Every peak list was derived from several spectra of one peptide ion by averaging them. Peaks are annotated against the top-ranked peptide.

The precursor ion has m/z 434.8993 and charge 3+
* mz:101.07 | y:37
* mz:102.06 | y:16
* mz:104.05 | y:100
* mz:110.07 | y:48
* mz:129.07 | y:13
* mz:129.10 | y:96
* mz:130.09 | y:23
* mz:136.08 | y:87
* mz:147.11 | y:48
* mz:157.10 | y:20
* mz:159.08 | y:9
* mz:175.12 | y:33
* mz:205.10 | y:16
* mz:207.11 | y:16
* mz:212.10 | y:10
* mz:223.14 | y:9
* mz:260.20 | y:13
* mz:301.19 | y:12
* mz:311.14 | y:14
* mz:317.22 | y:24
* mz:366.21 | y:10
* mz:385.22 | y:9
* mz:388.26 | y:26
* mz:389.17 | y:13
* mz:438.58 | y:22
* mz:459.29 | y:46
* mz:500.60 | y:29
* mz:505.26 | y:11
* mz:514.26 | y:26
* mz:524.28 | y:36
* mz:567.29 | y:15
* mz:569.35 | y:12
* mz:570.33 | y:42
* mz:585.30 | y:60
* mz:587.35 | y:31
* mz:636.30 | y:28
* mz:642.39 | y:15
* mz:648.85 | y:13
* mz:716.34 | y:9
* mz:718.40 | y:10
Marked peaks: 101.07 is a2, 102.06 is imm. E, 104.05 is imm. M, 129.07 is b2, 129.10 is y1-H2O, 130.09 is y1-NH3, 147.11 is y1, 260.20 is y2, 317.22 is y3, 385.22 is b5, 388.26 is y4, 459.29 is y5, 514.26 is b6, 567.29 is b7-H2O, 570.33 is y6-NH3, 585.30 is b7, 587.35 is y6, 716.34 is b8, 718.40 is y7
Putative peptide: AGKGAEAMQAAGLK
Confidence: secure
Explained intensity: 58% | Protein: Periplasmic chaperone PpiD (ppiD, P0ADY1) | Order taken from the database: A1-G2, K3-A5

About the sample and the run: Species: Escherichia coli. Fragmentation mode: HCD.